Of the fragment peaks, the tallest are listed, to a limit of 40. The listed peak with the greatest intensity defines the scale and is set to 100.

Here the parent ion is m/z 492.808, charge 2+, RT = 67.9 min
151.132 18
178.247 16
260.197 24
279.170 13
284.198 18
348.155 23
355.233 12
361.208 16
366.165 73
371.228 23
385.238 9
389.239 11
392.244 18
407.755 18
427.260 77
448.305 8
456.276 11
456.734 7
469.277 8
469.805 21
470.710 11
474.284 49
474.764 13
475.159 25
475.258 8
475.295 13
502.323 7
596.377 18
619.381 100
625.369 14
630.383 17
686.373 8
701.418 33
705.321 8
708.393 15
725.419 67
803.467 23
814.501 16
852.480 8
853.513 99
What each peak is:
853.513	b8
427.260	b8 2+
725.419	b7
701.418	y6
260.197	y2
371.228	y3-H2O
284.198	b3
596.377	b6
407.755	y7 2+
630.383	y5
814.501	y7
708.393	b7-NH3
355.233	b4
389.239	y3
502.323	y4
Likeliest peptide: GLLAQLEKI
Confidence: 0.99
Formula: C45H81N11O13
Calculated monoisotopic mass: 983.6015 Da
Explained intensity: 47%
Bonds covered: 7 of 8
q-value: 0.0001
Measured neutral mass: 983.601 Da
Residues the ladder does not order: G1-L2

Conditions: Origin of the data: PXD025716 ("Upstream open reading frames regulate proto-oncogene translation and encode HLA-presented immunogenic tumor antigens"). The material is from Homo sapiens. Sample details: material: CD34-enriched hematopoietic progenitor cells from mobilized blood; clinical group: benign (no hematological malignancy); extract: HLA class I peptides (W6/32 immunoaffinity); method: nano-LC-MS/MS, Orbitrap Fusion Lumos, CID, positive. Take into account that no protease digestion was applied to these peptides. MS2 fragmentation method: CID.